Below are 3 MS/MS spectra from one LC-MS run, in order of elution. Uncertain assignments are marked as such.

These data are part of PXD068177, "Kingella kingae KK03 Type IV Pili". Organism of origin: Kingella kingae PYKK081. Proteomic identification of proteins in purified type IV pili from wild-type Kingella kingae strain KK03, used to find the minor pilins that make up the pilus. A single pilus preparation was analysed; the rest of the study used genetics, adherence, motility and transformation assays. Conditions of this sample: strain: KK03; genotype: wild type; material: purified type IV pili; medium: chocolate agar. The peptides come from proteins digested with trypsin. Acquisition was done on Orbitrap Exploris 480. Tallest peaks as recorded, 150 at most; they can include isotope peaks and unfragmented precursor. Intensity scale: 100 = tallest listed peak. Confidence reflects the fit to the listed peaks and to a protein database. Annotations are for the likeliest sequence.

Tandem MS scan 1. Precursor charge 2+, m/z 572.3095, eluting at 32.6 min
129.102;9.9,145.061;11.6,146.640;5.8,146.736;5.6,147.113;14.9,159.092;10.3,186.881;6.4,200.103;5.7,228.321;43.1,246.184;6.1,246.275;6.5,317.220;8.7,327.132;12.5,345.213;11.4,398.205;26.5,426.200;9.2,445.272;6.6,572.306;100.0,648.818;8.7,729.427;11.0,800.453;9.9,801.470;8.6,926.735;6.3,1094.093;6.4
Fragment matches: precursor++ 572.31; y1 147.11; b4-NH3 327.13; b2 145.06; y7 729.43; y1-H2O 129.10; y8 800.45; y4 445.27
Matches:
* SGAQAGVQALNK - 0.90
Monoisotopic mass: 1142.6044 Da | Error: +0.1 ppm | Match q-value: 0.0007

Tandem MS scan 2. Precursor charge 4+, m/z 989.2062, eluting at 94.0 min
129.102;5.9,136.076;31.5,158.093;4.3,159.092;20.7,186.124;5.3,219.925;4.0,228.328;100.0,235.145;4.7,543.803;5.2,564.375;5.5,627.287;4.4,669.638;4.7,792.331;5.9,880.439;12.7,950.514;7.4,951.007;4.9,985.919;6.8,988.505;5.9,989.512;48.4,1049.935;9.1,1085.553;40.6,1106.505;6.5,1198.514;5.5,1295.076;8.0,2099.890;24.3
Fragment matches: Imm-Y 136.08; y8 880.44; b18++ 1049.94; b22++ 1295.08; b16++ 985.92; b19++ 1106.51; y1-H2O 129.10
Matches:
* SDTEYAFSHEYDHLFQAGIYVDIVSGEPLFSSSDK - 0.60
* another sequence or form - 0.40

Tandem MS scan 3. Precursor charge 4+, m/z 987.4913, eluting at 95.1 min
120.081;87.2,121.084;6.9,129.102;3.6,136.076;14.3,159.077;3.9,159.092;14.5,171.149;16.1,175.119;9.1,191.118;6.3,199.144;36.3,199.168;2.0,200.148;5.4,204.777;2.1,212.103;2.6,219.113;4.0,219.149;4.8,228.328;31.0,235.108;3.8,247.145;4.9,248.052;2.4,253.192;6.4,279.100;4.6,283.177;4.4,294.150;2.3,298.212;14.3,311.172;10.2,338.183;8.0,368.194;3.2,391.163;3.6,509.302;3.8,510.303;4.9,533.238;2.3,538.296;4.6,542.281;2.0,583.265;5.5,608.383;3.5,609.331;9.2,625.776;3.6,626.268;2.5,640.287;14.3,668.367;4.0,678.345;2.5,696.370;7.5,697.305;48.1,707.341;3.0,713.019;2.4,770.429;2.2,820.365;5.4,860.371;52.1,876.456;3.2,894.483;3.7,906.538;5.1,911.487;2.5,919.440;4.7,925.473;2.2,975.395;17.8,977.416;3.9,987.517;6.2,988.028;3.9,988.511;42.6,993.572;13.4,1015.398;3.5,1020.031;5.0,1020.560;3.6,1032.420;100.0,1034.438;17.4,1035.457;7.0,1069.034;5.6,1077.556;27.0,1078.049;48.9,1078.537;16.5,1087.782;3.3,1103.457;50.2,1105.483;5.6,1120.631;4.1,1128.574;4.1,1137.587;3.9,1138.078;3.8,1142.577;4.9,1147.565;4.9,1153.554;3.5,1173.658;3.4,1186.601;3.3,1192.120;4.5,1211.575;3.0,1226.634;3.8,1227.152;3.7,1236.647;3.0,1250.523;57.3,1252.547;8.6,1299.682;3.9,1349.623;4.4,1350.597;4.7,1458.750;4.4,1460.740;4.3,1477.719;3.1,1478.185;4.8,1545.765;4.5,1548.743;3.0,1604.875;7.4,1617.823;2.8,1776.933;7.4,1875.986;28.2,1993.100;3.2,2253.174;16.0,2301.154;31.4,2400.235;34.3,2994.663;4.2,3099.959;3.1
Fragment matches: y9 1032.42; Imm-F 120.08; y11 1250.52; y7 860.37; y10 1103.46; y6 697.31; b2 199.14; y8 975.40; a2 171.15; b3 298.21; y5 640.29; Imm-Y 136.08; b12 993.57; internal VPGG 311.17; y1 175.12; y2 338.18; Imm-F isotope 121.08; internal FA-CO 191.12; y4 583.27; b2 isotope 200.15; b11 906.54; internal FV 247.15; internal FV-CO 219.15; y24+++ 919.44; internal FA 219.11; b26++ 1299.68; internal AS 159.08; b6 509.30; y11++ 625.78; internal FAGD 391.16; b7 608.38; y9-NH3 1015.40; b14-H2O 1173.66; internal PGGVG 368.19; internal PGG 212.10
Matches:
* VVVPGGVGGLASPTLLDVNRDGVYDFVFAGDYGGNMYR - 0.90
Monoisotopic mass: 3945.9360 Da | Error: +0.0 ppm | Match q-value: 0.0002 | Protein match: PilC1 (pilC1, B6SE66)